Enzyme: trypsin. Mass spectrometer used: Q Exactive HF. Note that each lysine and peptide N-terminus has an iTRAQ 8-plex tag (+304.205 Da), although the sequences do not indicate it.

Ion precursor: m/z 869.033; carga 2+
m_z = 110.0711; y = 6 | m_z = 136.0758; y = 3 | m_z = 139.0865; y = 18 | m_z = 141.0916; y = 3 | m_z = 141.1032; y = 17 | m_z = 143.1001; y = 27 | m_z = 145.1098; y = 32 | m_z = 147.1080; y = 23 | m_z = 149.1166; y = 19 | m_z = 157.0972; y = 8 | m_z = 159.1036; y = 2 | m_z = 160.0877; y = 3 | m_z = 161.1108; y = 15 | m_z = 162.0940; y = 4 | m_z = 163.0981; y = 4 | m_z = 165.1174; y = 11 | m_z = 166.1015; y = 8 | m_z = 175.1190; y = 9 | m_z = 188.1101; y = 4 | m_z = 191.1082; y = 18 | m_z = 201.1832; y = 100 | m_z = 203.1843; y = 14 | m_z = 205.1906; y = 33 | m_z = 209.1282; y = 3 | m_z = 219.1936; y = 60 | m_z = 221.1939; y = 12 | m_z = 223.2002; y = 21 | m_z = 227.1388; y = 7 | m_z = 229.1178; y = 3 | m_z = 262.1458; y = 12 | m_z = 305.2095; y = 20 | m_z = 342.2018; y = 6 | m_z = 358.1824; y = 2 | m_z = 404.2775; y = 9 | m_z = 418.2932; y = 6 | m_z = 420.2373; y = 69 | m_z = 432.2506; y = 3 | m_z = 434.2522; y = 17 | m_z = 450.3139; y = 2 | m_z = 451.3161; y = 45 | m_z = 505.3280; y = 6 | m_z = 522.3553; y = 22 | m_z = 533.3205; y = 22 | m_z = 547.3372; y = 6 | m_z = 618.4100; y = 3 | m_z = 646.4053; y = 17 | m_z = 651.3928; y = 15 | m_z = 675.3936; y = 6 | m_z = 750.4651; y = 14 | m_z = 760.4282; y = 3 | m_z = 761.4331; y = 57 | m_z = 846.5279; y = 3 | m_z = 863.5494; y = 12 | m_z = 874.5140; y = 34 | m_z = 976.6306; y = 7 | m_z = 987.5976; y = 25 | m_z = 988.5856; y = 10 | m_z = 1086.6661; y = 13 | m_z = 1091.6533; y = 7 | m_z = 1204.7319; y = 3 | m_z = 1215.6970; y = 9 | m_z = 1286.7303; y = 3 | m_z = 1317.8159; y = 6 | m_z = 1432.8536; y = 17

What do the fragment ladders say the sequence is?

At charge 2+, a precursor m/z of 869.033 gives a neutral mass of 1736.051 Da.

Reading the y ions from the C-terminus, with water plus a proton (19.018) as the start:
y1 451.3161: +432.2983 = K(+304.21)
y2 522.3553: +71.0392 = A
y3 651.3928: +129.0375 = E
y4 750.4651: +99.0723 = V
y5 863.5494: +113.0843 = L/I
y6 976.6306: +113.0812 = L/I
y7 1091.6533: +115.0227 = D
y8 1204.7319: +113.0786 = L/I
y9 1317.8159: +113.0840 = L/I
Beyond the last y ion, up to the whole peptide (MH+): 419.24 = D with the terminal +304.21

Series: b; read from: N-terminus; start: a proton (1.007):
b1 420.2373: +419.2300 = D with the terminal +304.21
b2 533.3205: +113.0832 = L/I
b3 646.4053: +113.0848 = L/I
b4 761.4331: +115.0278 = D
b5 874.5140: +113.0809 = L/I
b6 987.5976: +113.0836 = L/I
b7 1086.6661: +99.0685 = V
b8 1215.6970: +129.0309 = E
b9 1286.7303: +71.0333 = A
Gap from the last b ion to MH+ - H2O: 432.32 = K(+304.21)

Peptide match DLLDILVEAK; calc. mass 1736.055 Da. Telling L from I takes more than these masses.

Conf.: 99%
Fragment matches: 420.24: b1, 761.43: b4, 451.32: y1, 874.51: b5, 987.60: b6, 522.36: y2, 533.32: b2, 305.21: intact tag, 646.41: b3, 651.39: y3, 750.47: y4, 1086.67: b7, 863.55: y5, 1215.70: b8, 1091.65: y7, 976.63: y6, 1317.82: y9, 505.33: a2, 342.20: int(LLD), 846.53: y5-NH3, 1286.73: b9, 1204.73: y8, 618.41: a3